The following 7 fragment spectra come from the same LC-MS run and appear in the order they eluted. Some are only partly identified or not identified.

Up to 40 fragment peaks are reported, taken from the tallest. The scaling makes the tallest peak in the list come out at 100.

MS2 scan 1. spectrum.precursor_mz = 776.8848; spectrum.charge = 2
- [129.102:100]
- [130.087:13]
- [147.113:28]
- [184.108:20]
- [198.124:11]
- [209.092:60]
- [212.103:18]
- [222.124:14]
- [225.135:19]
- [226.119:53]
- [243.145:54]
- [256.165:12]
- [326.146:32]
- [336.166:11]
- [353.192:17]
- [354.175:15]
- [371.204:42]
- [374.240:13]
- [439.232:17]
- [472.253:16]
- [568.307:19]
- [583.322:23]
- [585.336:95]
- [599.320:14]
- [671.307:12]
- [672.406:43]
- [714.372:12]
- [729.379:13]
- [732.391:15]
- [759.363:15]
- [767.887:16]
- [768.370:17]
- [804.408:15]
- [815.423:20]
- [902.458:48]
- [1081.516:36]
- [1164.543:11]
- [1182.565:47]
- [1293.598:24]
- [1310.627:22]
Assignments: none made
Candidate sequences: unknown

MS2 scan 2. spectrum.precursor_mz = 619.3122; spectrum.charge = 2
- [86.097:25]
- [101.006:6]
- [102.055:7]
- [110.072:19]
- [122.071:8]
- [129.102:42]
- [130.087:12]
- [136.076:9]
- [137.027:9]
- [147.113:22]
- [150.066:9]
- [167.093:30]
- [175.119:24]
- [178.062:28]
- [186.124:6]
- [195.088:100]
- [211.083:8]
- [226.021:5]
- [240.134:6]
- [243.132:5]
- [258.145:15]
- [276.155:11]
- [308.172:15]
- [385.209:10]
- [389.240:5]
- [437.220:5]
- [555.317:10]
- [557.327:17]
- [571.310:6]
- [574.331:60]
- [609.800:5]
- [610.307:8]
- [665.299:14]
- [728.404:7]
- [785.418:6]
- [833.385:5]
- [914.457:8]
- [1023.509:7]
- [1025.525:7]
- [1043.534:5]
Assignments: y1 +K 147.113 | y2 +E 276.155 | y3 +L 389.240 | y9 1043.534 | b2 +GH 195.088 | b3 +L 308.172 | b6 +ENN 665.299 | y1-H2O 129.102 | y1-NH3 130.087 | y2-H2O 258.145 | y5-H2O 555.317 | y9-H2O 1025.525 | a2 167.093 | precursor-H2O(2+) 610.307 | int(LE) 243.132 | immonium L/I 86.097 | immonium E 102.055 | immonium H 110.072
Candidate sequences:
1. GHLENNP(ox)ALEK	0.65

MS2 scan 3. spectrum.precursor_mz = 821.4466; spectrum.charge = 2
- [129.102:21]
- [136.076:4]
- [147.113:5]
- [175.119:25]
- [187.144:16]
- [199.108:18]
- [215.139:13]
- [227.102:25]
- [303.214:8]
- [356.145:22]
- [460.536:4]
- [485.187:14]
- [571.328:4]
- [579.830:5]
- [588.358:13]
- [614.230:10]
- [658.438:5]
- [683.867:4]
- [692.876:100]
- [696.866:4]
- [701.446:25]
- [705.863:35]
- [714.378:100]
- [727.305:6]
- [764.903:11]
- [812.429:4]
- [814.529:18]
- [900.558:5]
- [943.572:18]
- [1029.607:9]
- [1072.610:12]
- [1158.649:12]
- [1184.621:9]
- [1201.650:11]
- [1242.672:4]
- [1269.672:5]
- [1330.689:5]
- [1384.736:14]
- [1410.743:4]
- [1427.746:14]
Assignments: y1 +R 175.119 | y2 +K 303.214 | y4 +NK(carb) 588.358 | y5 +L 701.446 | y6 +I 814.529 | y7 +E 943.572 | y8 +E 1072.610 | y9 +E 1201.650 | y10 +E 1330.689 | y11 +P 1427.746 | y11(2+) 714.378 | y12(2+) +T 764.903 | b2 +LT 215.139 | y4-NH3 571.328 | y9-NH3 1184.621 | y11-NH3(2+) 705.863 | a2 187.144 | int(TP) 199.108 | int(PE) 227.102 | int(PEE) 356.145 | int(PEEE) 485.187 | int(PEEEE) 614.230
Candidate sequences:
1. LTPEEEEILNK(carb)KR	0.85

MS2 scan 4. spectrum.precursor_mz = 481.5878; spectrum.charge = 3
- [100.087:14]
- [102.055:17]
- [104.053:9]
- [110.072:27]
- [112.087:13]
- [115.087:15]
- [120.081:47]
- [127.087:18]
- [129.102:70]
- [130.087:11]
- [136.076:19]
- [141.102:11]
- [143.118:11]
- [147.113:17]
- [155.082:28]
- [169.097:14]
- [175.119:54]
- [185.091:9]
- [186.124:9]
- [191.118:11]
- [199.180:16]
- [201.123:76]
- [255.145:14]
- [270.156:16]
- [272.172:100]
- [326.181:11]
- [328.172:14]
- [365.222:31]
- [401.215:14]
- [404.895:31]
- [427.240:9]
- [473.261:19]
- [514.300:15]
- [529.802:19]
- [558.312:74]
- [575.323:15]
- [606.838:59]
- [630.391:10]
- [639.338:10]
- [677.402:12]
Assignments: y1 +R 175.119 | y2 +P 272.172 | y3 +E 401.215 | y4 +I 514.300 | b4 427.240 | y2-NH3 255.145 | a2 186.124 | int(NGR) 328.172 | immonium E 102.055 | immonium M 104.053 | immonium R-NH3 112.087
Candidate sequences:
1. VNGRP(ox)LEM(ox)IEPR	0.40

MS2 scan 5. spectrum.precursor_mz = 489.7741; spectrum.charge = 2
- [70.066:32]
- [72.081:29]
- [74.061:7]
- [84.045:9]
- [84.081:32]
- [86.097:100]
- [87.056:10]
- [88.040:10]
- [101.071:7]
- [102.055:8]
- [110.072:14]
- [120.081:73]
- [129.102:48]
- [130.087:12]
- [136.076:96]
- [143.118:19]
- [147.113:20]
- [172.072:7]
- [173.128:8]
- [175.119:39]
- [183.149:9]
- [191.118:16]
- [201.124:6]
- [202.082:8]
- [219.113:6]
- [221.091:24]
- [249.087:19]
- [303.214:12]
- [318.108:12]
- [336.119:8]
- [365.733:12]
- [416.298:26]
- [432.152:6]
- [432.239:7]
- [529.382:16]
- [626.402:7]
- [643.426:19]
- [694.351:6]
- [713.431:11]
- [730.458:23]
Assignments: y1 +R 175.119 | y2 +K 303.214 | y3 +L 416.298 | y4 +L 529.382 | y5 +N 643.426 | y6 +S 730.458 | y6(2+) 365.733 | b2 +(fo)-GY 249.087 | b3 +S 336.119 | y5-NH3 626.402 | y6-NH3 713.431 | b3-H2O 318.108 | b4-H2O 432.152 | a2 221.091 | int(SN) 202.082 | immonium K-NH3 84.081 | immonium L/I 86.097 | immonium N 87.056 | immonium Y 136.076
Candidate sequences:
1. (fo)-GYSNLLKR	0.85

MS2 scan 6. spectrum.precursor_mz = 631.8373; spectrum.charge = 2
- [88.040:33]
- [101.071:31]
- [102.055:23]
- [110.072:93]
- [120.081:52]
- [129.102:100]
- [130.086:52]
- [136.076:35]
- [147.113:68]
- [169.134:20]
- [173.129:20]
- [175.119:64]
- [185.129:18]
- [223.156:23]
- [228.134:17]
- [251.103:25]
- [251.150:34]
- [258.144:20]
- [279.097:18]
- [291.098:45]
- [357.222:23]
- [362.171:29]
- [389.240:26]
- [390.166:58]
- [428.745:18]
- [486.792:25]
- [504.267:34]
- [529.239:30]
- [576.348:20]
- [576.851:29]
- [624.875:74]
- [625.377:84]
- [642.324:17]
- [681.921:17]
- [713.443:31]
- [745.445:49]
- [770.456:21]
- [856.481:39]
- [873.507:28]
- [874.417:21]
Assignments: y1 +K 147.113 | y3 +LE 389.240 | y4 +D 504.267 | y6 +LK 745.445 | y7 +Q 873.507 | y8(2+) +V 486.792 | b2 +(fo)-FD 291.098 | b3 +V 390.166 | y1-H2O 129.102 | y1-NH3 130.086 | y2-H2O 258.144 | y7-NH3 856.481 | y7-NH3(2+) 428.745 | a3 362.171 | immonium D 88.040 | immonium Q 101.071 | immonium E 102.055 | immonium F 120.081
Candidate sequences:
1. (fo)-FDVQLKDLEK	0.85

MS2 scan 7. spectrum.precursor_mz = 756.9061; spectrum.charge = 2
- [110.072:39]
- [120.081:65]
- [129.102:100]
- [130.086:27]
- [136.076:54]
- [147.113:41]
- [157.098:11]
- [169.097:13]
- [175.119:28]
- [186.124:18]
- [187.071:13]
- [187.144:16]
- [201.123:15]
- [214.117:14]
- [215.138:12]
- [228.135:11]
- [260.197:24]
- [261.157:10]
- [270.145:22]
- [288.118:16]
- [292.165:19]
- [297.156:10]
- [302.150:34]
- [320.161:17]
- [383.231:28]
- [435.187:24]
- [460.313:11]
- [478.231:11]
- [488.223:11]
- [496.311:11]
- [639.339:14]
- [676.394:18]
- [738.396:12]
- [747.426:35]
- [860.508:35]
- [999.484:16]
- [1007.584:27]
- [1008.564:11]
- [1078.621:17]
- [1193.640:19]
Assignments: y1 +K 147.113 | y2 +I 260.197 | y4 +SL 460.313 | y6 +SE 676.394 | y7 +A 747.426 | y8 +L 860.508 | y9 +F 1007.584 | y10 +A 1078.621 | y11 +D 1193.640 | b1 +(fo)-K 157.098 | b2 +Y 320.161 | b3 +D 435.187 | y1-NH3 130.086 | b2-H2O 302.150 | a1 129.102 | a2 292.165 | int(DA) 187.071 | int(SL) 201.123 | int(FL) 261.157 | int(ASE) 288.118 | immonium F 120.081 | immonium Y 136.076
Candidate sequences:
1. (fo)-KYDAFLASESLIK	0.70
2. K(fo)YDAFLASESLIK	0.20

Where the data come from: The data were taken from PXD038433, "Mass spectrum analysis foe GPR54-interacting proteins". The sample material stems from Mus musculus. The study asks how the GPCR Gpr54, activated by kisspeptin-10 (Kp-10), controls Src kinase activity in osteoclasts. Gpr54 was immunoprecipitated from RAW264.7 macrophage lysates with or without 20 minutes of Kp-10 treatment, and co-precipitated proteins, especially phosphatases, were identified by label-free mass spectrometry. Sample conditions: strain: RAW264.7; material: macrophage cell line whole-cell lysate; time: 20 minutes; extract: anti-Gpr54 immunoprecipitation, on-bead tryptic digest. The digesting enzyme was trypsin. The spectra come from Q Exactive, and fragmentation was by HCD.